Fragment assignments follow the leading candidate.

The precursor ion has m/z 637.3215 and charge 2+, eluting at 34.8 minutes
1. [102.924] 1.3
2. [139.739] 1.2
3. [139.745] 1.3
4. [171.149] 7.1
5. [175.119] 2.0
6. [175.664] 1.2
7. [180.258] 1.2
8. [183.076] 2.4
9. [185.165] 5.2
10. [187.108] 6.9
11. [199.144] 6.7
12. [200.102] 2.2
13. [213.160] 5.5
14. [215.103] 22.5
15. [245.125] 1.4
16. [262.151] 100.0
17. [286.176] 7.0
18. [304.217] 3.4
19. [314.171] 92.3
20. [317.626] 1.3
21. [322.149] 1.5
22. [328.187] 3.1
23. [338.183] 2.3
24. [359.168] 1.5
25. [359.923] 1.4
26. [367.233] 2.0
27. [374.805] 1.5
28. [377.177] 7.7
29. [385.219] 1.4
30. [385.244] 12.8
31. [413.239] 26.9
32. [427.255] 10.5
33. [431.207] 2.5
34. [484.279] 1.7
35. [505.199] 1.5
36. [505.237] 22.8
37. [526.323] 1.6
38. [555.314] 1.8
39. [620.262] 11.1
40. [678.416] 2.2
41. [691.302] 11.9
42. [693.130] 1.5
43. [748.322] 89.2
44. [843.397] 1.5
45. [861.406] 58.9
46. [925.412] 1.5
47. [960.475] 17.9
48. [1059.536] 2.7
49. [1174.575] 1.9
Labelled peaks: {"171.15": "int. VV-CO", "175.12": "y1", "185.17": "int. VI-CO", "187.11": "a2", "199.14": "int. VV", "213.16": "int. VI", "215.10": "b2", "245.13": "y2-NH3", "262.15": "y2", "286.18": "a3", "314.17": "b3", "359.17": "y3-H2O", "377.18": "y3", "385.24": "a4", "413.24": "b4", "427.26": "int. DVVI", "431.21": "y9++", "505.24": "y5", "526.32": "b5", "620.26": "y6", "691.30": "y7", "748.32": "y8", "843.40": "y9-H2O", "861.41": "y9", "960.48": "y10", "1059.54": "y11", "1174.58": "y12"}
Interpretation: VDVVIGADGAN(+0.98)SR [confident, 99%]
Calculated monoisotopic mass: 1272.6310 Da
Precursor mass error: -2.0 ppm
Bonds covered: 11 of 12
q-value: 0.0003
Protein: Geranylgeranyl diphosphate reductase (chlP, Q55087)
Measured neutral mass: 1272.628 Da

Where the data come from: Taxonomy: Synechocystis sp. PCC 6803 substr. GT-I. Recorded for this sample: strain: PCC 6803 substrain GT-I; material: cells; medium: BG-11; setting: turbidostat photobioreactor, artificial day-night light regime, 7% CO2. The proteins had been digested by trypsin. Note that the data were acquired on Q Exactive HF with HCD fragmentation.